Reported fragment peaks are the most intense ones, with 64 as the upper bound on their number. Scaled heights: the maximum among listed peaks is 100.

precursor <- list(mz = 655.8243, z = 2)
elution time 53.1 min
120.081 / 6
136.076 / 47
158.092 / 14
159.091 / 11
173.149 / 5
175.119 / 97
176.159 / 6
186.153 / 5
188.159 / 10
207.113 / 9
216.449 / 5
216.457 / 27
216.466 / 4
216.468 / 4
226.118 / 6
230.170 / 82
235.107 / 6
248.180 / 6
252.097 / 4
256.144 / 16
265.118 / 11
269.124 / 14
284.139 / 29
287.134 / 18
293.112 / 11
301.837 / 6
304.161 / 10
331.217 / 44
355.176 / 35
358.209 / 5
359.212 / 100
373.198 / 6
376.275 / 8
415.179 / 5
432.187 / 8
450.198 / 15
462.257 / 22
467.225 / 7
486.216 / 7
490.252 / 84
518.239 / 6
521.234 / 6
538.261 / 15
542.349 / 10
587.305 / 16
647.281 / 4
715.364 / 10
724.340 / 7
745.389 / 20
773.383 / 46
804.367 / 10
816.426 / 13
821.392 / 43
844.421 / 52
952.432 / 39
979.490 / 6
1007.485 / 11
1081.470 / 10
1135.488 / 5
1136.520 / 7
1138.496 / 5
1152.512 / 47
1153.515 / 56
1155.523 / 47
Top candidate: (tmt)-EMPWAYER, confident
Modified residues: a TMT 6/10/11-plex tag on the N-terminus; Elemental formula: C57[13C]4H88N13[15N]O16S; Precursor mass error: +1.0 ppm; Backbone bonds with an ion: 7 of 7; Measured neutral mass: 1309.634 Da; Residues the ladder does not order: none
Annotation: {"359.212": "b1", "175.119": "y1", "490.252": "b2", "230.170": "whole tag", "844.421": "b5", "136.076": "Y immonium", "773.383": "b4", "331.217": "a1", "821.392": "y6", "952.432": "y7", "355.176": "internal-PWA", "284.139": "internal-PW", "462.257": "a2", "745.389": "a4", "287.134": "y2-NH3", "587.305": "b3", "256.144": "internal-PW-CO", "538.261": "y4", "450.198": "y3-NH3", "158.092": "y1-NH3", "816.426": "a5", "159.091": "W immonium", "293.112": "internal-YE", "265.118": "internal-YE-CO", "1007.485": "b6", "304.161": "y2", "804.367": "y6-NH3", "207.113": "internal-AY-CO", "467.225": "y3", "1136.520": "b7", "724.340": "y5", "486.216": "internal-MPWA", "518.239": "internal-PWAY", "979.490": "a6", "521.234": "y4-NH3", "235.107": "internal-AY", "415.179": "internal-MPW", "647.281": "internal-PWAYE"}

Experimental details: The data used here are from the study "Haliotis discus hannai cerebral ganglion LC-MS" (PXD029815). The sample is from Haliotis discus hannai. Conditions of this sample: run type: fraction series; material: cerebral ganglion; time of day: 00:00 (group D) and 12:00 (group L) mixed in TMT set. Proteins were proteolysed with trypsin. Mass spectrometer: LTQ FT. Fragmentation method: HCD.